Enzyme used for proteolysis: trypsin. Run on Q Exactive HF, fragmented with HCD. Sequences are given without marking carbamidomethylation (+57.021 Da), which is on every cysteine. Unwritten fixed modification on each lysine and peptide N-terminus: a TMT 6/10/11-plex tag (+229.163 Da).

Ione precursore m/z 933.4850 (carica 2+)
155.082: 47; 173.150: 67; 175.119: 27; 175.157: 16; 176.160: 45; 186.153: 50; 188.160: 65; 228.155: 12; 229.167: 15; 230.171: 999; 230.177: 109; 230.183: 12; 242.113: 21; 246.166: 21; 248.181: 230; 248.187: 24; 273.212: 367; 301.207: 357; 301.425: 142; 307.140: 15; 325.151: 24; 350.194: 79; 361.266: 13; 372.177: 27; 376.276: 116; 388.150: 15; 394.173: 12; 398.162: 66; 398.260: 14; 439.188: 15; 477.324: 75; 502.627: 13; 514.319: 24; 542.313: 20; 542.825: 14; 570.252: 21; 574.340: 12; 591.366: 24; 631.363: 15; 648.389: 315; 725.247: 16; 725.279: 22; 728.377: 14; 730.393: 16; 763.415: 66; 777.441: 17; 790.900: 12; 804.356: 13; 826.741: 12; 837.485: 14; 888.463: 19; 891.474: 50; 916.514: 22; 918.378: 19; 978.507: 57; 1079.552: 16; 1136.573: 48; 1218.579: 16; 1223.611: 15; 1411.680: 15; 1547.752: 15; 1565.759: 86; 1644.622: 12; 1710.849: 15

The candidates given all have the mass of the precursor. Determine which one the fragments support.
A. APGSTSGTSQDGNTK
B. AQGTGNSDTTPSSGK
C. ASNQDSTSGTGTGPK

A

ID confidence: high
Assigned peaks:
ion	m/z
PG internal	155.082
whole tag	230.171
PGS internal	242.113
a1	273.212
b1	301.207
y1	376.276
b2	398.260
y2	477.324
a4	514.319
b4	542.313
y3-NH3	574.340
y3	591.366
y4-NH3	631.363
y4	648.389
b6	730.393
y5	763.415
b8	888.463
y6	891.474
y7	978.507
y8	1079.552
y9	1136.573
b11	1218.579
y10	1223.611
y12	1411.680
y14-H2O	1547.752
y14	1565.759